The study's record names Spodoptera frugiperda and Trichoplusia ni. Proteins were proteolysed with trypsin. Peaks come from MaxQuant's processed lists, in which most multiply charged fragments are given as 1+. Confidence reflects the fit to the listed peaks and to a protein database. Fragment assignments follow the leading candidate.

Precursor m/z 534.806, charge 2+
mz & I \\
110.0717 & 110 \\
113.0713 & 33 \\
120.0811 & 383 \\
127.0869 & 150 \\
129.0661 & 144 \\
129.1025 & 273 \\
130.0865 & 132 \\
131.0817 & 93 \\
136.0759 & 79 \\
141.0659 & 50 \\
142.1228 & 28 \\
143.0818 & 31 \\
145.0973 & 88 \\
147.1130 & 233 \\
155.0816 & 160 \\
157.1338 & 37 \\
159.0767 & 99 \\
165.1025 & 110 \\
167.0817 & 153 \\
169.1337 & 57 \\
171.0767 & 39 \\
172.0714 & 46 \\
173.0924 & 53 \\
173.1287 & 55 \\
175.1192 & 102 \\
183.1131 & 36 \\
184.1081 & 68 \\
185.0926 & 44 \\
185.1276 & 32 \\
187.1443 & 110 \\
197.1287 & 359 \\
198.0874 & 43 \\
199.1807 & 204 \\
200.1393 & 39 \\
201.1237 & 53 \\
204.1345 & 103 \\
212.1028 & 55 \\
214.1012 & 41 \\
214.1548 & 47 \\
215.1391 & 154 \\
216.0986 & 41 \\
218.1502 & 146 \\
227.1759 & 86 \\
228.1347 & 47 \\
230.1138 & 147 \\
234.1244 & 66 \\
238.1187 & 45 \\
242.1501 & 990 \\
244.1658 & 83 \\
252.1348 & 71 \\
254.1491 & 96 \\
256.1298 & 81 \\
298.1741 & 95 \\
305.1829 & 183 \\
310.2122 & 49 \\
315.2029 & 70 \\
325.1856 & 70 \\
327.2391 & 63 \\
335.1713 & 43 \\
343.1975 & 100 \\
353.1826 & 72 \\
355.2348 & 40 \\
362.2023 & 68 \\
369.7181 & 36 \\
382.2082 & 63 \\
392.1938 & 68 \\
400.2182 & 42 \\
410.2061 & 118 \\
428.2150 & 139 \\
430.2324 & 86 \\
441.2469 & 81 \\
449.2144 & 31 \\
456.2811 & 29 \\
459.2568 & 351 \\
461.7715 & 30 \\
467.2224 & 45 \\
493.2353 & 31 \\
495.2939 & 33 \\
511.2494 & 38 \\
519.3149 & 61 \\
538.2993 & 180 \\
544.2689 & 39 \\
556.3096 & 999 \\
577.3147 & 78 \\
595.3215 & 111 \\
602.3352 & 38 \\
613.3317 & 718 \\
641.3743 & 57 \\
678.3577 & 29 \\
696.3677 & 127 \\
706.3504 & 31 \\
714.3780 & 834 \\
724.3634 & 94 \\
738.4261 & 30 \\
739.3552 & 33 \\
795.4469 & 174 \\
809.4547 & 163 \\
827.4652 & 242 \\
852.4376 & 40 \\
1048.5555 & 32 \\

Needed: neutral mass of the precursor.
With 1.00728 as the proton mass, (m/z − 1.00728) × 2 = 1067.597 Da.

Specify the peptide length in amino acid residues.
Peptide length = 12 residues.

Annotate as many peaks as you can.
127.0869 -> internal GP-CO, 129.0661 -> b2, 129.1025 -> y1-H2O, 130.0865 -> y1-NH3, 131.0817 -> internal TG-CO, 141.0659 -> internal TG-H2O, 147.1130 -> y1, 155.0816 -> internal GP, 157.1338 -> internal AL-CO, 159.0767 -> internal TG, 185.1276 -> internal AL, 187.1443 -> internal LT-CO, 197.1287 -> internal LT-H2O, 198.0874 -> internal GTG-H2O, 199.1807 -> internal LL-CO, 204.1345 -> y2, 214.1548 -> a3, 215.1391 -> internal LT, 216.0986 -> internal GTG, 227.1759 -> internal LL, 238.1187 -> internal TGP-H2O, 242.1501 -> b3, 252.1348 -> internal GPP, 256.1298 -> internal TGP, 305.1829 -> y3, 327.2391 -> a4, 353.1826 -> internal TGPP, 355.2348 -> b4, 362.2023 -> y4, 410.2061 -> internal PPGTG, 441.2469 -> y5-H2O, 456.2811 -> b5, 459.2568 -> y5, 461.7715 -> y10-H2O^2, 495.2939 -> b6-H2O, 538.2993 -> y6-H2O, 556.3096 -> y6, 595.3215 -> y7-H2O, 613.3317 -> y7, 696.3677 -> y8-H2O, 714.3780 -> y8, 809.4547 -> y9-H2O, 827.4652 -> y9

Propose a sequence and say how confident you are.
GALLTGPPGTGK, near certain